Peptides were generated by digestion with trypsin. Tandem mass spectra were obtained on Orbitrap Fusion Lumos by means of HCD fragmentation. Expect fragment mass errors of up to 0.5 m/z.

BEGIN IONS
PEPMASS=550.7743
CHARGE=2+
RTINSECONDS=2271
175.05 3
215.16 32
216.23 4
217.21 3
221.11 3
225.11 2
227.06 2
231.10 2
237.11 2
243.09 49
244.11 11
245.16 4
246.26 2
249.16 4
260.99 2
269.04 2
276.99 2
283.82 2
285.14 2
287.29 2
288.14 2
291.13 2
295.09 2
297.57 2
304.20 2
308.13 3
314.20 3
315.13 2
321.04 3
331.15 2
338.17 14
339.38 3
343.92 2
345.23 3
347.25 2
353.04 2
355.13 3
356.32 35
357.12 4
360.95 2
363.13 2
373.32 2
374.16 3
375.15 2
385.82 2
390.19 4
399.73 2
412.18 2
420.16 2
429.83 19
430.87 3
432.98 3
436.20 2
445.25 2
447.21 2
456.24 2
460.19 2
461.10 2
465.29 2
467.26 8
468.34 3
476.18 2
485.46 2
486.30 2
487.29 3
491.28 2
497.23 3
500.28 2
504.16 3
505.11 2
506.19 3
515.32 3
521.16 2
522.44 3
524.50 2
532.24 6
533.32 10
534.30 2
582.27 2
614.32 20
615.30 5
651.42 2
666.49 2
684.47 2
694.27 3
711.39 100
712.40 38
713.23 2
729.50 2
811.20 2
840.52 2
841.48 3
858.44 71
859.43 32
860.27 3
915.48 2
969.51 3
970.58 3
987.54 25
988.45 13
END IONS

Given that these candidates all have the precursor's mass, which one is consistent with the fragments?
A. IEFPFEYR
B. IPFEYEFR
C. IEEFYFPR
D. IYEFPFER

It is A, IEFPFEYR. The matched b and y ions number 13 for A, 6 for B, 7 for C and 4 for D.

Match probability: 99%
Labelled peaks:
y1 +R	175.05
y2 +Y	338.17
y3 +E	467.26
y4 +F	614.32
y5 +P	711.39
y5++	356.32
y6 +F	858.44
y6++	429.83
y7 +E	987.54
b2 +IE	243.09
b3 +F	390.19
b4 +P	487.29
y6-NH3	841.48
y7-H2O	969.51
b2-H2O	225.11
a2	215.16
y3 isotope	468.34
y4 isotope	615.30
y5 isotope	712.40
y6 isotope	859.43
y7 isotope	988.45